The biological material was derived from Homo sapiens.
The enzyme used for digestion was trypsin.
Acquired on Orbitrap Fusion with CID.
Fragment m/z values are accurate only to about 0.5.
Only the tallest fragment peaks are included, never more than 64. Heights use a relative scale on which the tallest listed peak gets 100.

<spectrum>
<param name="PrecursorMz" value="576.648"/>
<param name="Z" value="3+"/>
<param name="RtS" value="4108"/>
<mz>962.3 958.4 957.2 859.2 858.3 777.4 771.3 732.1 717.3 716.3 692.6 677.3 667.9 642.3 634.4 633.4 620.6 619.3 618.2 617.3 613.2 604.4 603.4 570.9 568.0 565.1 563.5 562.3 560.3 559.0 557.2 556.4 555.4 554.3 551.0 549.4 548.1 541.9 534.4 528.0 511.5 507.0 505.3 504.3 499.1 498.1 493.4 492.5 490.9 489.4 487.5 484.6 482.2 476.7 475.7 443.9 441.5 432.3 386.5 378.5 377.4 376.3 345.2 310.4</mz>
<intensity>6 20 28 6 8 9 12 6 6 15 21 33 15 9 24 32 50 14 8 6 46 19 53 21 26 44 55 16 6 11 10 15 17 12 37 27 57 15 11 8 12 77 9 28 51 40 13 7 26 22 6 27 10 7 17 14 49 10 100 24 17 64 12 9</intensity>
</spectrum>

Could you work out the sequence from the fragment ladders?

The neutral mass is 1726.922 Da for the 3+ precursor at m/z 576.648.

With water plus a proton (19.018) as the starting point, the y ladder from the C-terminus reads:
y1 376.3: +357.3 = K(+229.16)
y2 489.4: +113.1 = L/I
y3 603.4: +114.0 = N
y4 716.3: +112.9 = L/I
y6 962.3: +246.0 = a gap that could be D + M, or F + V, or M(+15.99) + V
What is left from the last y ion to MH+: 765.6 = unidentified residues

With a proton (1.007) as the starting point, the b ladder from the N-terminus reads:
b1 345.2: +344.2 = D with the terminal +229.16
b2 482.2: +137.0 = H
b3 619.3: +137.1 = H

Between the cleavages of b 619.3 and y 962.3, by the precursor mass: 147.3 = F

Putting the steps together: (tmt)-DHHF<246.0>LNLK(tmt). This is not a full sequence. L is written for L/I.

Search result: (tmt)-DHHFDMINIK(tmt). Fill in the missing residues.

DM accounts for the 246.0 gap (calc. 246.067).
Peptide mass: 1726.923 Da (calculated).

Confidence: 99%
Assigned peaks: 376.3 -> y1, 489.4 -> y2, 603.4 -> y3, 716.3 -> y4, 962.3 -> y6, 555.4 -> y7++, 692.6 -> y9++, 345.2 -> b1, 482.2 -> b2, 619.3 -> b3, 310.4 -> b3++, 441.5 -> b5++, 507.0 -> b6++, 563.5 -> b7++, 620.6 -> b8++, 677.3 -> b9++, 432.3 -> b5-H2O++, 570.9 -> precursor-H2O+++, 377.4 -> y1 M+1, 604.4 -> y3 M+1, 717.3 -> y4 M+1